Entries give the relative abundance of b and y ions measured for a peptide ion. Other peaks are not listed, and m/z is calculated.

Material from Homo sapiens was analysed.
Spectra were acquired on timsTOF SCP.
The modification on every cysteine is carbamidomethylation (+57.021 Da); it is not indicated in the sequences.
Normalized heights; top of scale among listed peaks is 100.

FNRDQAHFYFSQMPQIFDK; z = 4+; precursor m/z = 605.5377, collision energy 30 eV
374.205 89 y6²⁺
409.208 67 y3
435.204 90 b7²⁺
439.726 60 y7²⁺
508.738 69 b8²⁺
522.292 61 y4
533.247 65 b4
590.270 77 b9²⁺
650.351 16 y5
663.804 100 b10²⁺
707.320 81 b11²⁺
732.342 57 b6
747.404 60 y6
771.350 34 b12²⁺
836.870 60 b13²⁺
869.401 31 b7
878.444 56 y7

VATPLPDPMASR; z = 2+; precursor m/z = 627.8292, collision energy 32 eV
272.160 16 b3
333.188 21 y3
369.213 12 b4
464.229 16 y4
482.297 14 b5
561.281 56 y5
579.350 8 b6
676.308 13 y6
773.361 100 y7
886.445 11 y8
983.498 34 y9
993.507 12 b10
1080.539 9 b11
1155.583 4 y11

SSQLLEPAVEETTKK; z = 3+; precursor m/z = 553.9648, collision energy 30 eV
275.208 34 y2
303.130 30 b3
368.198 25 y6²⁺
376.255 44 y3
416.214 25 b4
417.732 44 y7²⁺
453.251 27 y8²⁺
477.303 16 y4
501.777 39 y9²⁺
529.298 13 b5
566.298 39 y10²⁺
606.346 53 y5
622.840 32 y11²⁺
658.341 33 b6
679.382 28 y12²⁺
735.388 100 y6
743.412 36 y13²⁺
755.393 13 b7
826.430 16 b8
834.457 22 y7
905.494 13 y8
1002.547 25 y9
1244.673 27 y11

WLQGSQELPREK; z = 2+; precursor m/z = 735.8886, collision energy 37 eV
300.171 71 b2
432.257 78 y3
529.309 99 y4
572.283 87 b5
642.393 43 y5
771.436 30 y6
899.495 39 y7
986.527 23 y8
1043.548 100 y9
1171.607 35 y10
1284.691 33 y11

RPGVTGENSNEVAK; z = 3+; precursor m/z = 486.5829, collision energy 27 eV
254.161 59 b2
311.183 67 b3
381.193 100 y7²⁺
406.206 67 b8²⁺
410.251 91 b4
446.261 49 y4
511.299 40 b5
560.304 65 y5
568.320 87 b6
574.283 70 y11²⁺
647.336 48 y6
697.363 61 b7
761.379 81 y7
811.406 71 b8
890.421 30 y8
898.438 45 b9
947.443 21 y9
1012.481 41 b10

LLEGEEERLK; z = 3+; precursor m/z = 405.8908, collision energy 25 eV
260.197 52 y2
416.298 21 y3
430.727 60 y7²⁺
495.249 100 y8²⁺
545.341 40 y4
551.791 73 y9²⁺
674.383 40 y5
800.367 4 b7
803.426 40 y6
860.447 83 y7
989.490 67 y8

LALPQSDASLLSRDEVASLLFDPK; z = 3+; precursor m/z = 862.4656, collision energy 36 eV
244.166 55 y2
298.213 100 b3
395.265 55 b4
738.888 77 y13²⁺
795.430 77 y14²⁺
798.915 53 b15²⁺
819.461 45 y7
890.498 52 y8
989.567 58 y9
1144.592 63 y21²⁺